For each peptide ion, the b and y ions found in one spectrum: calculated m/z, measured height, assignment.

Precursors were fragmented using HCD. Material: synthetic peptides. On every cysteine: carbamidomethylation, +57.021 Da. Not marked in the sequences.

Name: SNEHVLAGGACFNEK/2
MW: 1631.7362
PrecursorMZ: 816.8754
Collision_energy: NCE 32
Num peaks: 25
147.113 12 y1
202.082 10 b2
276.155 7 y2
331.125 6 b3
390.198 20 y3
468.184 88 b4
537.267 13 y4
567.252 84 b5
651.817 21 y12 2+
680.336 27 b6
697.297 13 y5
716.338 5 y13 2+
751.373 23 b7
768.334 8 y6
808.395 13 b8
825.356 11 y7
865.416 8 b9
882.377 54 y8
936.453 11 b10
953.415 61 y9
1066.499 100 y10
1096.484 9 b11
1165.567 37 y11
1243.552 5 b12
1302.626 5 y12

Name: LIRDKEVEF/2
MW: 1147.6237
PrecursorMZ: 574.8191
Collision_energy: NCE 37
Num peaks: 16
166.086 45 y1
227.175 7 b2
295.129 4 y2
313.703 3 b5 2+
378.224 30 b6 2+
383.277 8 b3
427.758 21 b7 2+
492.280 13 b8 2+
498.303 21 b4
518.277 1 y8 2+
626.398 34 b5
755.441 100 b6
854.509 27 b7
922.463 5 y7
983.552 18 b8
1035.547 3 y8

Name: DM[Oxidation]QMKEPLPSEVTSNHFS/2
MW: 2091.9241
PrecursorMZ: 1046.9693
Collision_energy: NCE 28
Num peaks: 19
263.070 24 b2
390.177 35 y3
391.128 87 b3
504.220 11 y4
522.169 46 b4
591.252 16 y5
650.264 16 b5
692.300 40 y6
779.306 100 b6
791.368 21 y7
851.909 15 y15 2+
852.384 15 b15 2+
915.938 20 y16 2+
920.914 66 b16 2+
989.443 92 b8
994.448 58 b17 2+
1104.496 85 y10
1314.632 85 y12
1443.675 18 y13

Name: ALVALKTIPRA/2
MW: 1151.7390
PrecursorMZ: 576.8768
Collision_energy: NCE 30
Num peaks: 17
185.128 55 b2
284.197 58 b3
343.209 30 y3
355.234 74 b4
399.763 13 y7 2+
435.282 51 y8 2+
456.293 20 y4
468.318 20 b5
484.816 89 y9 2+
532.353 10 b10 2+
541.358 45 y10 2+
557.341 92 y5
685.436 100 y6
697.461 5 b7
798.520 61 y7
869.557 73 y8
968.625 34 y9

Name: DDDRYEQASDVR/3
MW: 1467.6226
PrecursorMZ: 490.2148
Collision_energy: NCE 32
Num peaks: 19
175.119 19 y1
231.061 14 b2
238.627 3 y4 2+
274.187 100 y2
346.088 1 b3
389.214 17 y3
397.651 6 b6 2+
461.680 3 b7 2+
476.246 50 y4
502.189 15 b4
547.283 50 y5
562.278 4 y9 2+
619.792 18 y10 2+
665.253 13 b5
675.342 11 y6
677.305 4 y11 2+
794.295 29 b6
804.385 2 y7
922.354 11 b7